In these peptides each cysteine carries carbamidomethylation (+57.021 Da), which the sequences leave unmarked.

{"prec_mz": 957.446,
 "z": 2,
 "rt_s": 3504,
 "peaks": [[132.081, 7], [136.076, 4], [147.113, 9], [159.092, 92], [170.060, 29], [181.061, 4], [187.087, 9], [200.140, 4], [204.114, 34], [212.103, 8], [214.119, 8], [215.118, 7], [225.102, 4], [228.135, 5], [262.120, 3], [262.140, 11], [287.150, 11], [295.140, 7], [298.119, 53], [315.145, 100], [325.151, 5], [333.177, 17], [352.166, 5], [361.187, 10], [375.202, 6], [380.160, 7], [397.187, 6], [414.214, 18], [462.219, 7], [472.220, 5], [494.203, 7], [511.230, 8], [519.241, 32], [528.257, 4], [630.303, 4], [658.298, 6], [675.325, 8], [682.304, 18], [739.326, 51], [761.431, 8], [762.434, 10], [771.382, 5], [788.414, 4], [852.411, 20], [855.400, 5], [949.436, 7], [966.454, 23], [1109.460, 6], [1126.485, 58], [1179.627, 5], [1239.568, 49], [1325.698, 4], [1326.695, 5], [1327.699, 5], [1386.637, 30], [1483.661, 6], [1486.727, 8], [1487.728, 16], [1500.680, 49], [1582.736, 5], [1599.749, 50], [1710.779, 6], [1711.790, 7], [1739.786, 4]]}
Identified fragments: 147.113 [y1 +K] | 262.140 [y2 +D] | 333.177 [y3 +A] | 462.219 [y4 +E] | 519.241 [y5 +G] | 682.304 [y6 +Y] | 739.326 [y7 +G] | 852.411 [y8 +L] | 966.454 [y9 +N] | 1126.485 [y10 +C] | 1239.568 [y11 +L] | 1386.637 [y12 +F] | 1500.680 [y13 +N] | 1599.749 [y14 +V] | 315.145 [b2 +WQ] | 414.214 [b3 +V] | 528.257 [b4 +N] | 675.325 [b5 +F] | 788.414 [b6 +L] | 949.436 [y9-NH3] | 1109.460 [y10-NH3] | 1483.661 [y13-NH3] | 1582.736 [y14-NH3] | 1710.779 [y15-NH3] | 855.400 [y15-H2O++] | 298.119 [b2-NH3] | 397.187 [b3-NH3] | 511.230 [b4-NH3] | 658.298 [b5-NH3] | 771.382 [b6-NH3] | 287.150 [a2] | 200.140 [internal QV-CO] | 214.119 [internal VN] | 228.135 [internal QV] | 262.120 [internal NF] | 361.187 [internal VNF] | 375.202 [internal NFL] | 136.076 [imm Y] | 159.092 [imm W] | 1711.790 [y15-NH3 isotope]
Possible sequences:
1. WQVNFLCNLGYGEADK (0.99)
Modifications: only the fixed ones
Elemental formula: C86H124N22O26S
Backbone bonds with an ion: 14 of 15
Organism: Cupriavidus necator
Precursor neutral mass: 1912.877 Da

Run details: Derived from Cupriavidus necator H16. The sample: strain: H16 (DSM 428); genome: GCA_000009285.2; material: whole cells; setting: chemostat steady state; medium: minimal medium, ammonium limitation (fructose carbon source); dilution rate: 0.25 per hour. Proteolytic enzyme: trypsin. MS2 spectra: HCD, acquired on Q Exactive HF.